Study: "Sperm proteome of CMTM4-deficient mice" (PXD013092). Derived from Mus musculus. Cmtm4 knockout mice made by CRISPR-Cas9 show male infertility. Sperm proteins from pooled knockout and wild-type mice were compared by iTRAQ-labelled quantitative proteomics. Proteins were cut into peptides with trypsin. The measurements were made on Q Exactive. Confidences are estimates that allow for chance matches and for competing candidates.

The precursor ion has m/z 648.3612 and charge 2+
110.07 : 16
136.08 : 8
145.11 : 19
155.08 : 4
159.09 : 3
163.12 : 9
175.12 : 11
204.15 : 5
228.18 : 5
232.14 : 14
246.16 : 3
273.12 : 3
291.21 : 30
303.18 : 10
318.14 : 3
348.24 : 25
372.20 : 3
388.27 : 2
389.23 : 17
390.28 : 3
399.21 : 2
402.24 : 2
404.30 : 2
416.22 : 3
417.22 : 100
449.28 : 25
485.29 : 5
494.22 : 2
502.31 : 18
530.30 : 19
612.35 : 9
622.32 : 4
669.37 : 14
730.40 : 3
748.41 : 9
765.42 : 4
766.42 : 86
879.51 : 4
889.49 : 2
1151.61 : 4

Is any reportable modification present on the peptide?
Yes, the peptide carries an iTRAQ 4-plex tag on the N-terminus and an iTRAQ 4-plex tag on K10.

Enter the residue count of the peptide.
It has 10 residues.

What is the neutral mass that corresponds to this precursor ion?
Neutral mass: 1294.708 Da; formula: (m/z − 1.00728) × 2.

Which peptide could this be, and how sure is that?
[iTRAQ4plex]-SANIPGYTGK[iTRAQ4plex]
Posterior probability: 99%

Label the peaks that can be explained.
* 136.08 = Imm-Y
* 145.11 = whole tag
* 155.08 = int PG
* 204.15 = a1
* 232.14 = b1
* 291.21 = y1
* 303.18 = b2
* 318.14 = int PGY
* 348.24 = y2
* 389.23 = a3
* 399.21 = b3-H2O
* 417.22 = b3
* 449.28 = y3
* 502.31 = a4
* 530.30 = b4
* 612.35 = y4
* 669.37 = y5
* 748.41 = y6-H2O
* 766.42 = y6
* 879.51 = y7

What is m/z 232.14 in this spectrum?
m/z 232.14: b1, the first residue (S), charge 1+.

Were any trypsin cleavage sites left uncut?
Zero missed sites.

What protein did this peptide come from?
Protein SPMIP7 (Spmip7, Q5NC83), residues 366 to 375.